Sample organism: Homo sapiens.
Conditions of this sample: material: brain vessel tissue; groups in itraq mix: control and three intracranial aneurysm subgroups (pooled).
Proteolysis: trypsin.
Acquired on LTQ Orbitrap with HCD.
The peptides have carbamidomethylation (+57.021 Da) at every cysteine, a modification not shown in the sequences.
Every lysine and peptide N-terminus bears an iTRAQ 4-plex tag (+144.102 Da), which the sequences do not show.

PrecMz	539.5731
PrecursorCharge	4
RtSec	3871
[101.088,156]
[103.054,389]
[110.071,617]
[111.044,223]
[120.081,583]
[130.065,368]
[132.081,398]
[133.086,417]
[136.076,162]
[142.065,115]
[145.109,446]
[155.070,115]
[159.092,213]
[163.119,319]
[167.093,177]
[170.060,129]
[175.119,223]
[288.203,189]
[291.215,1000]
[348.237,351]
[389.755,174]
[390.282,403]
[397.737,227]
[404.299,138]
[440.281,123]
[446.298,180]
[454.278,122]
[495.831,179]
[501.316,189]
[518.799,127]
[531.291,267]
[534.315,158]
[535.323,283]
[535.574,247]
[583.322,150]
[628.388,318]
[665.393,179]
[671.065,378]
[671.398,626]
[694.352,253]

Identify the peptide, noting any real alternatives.
EFTKLEEVLTNKK, secure, 99%

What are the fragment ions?
120.08 imm F | 145.11 intact tag | 291.22 y1 | 389.76 y4++ | 397.74 b4++ | 446.30 y5++ | 454.28 b5++ | 495.83 y6++ | 518.80 b6++ | 535.32 parent-NH3++++ | 535.57 parent-NH3++++ isotope | 583.32 b7++

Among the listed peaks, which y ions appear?
y1, y4, y5 and y6.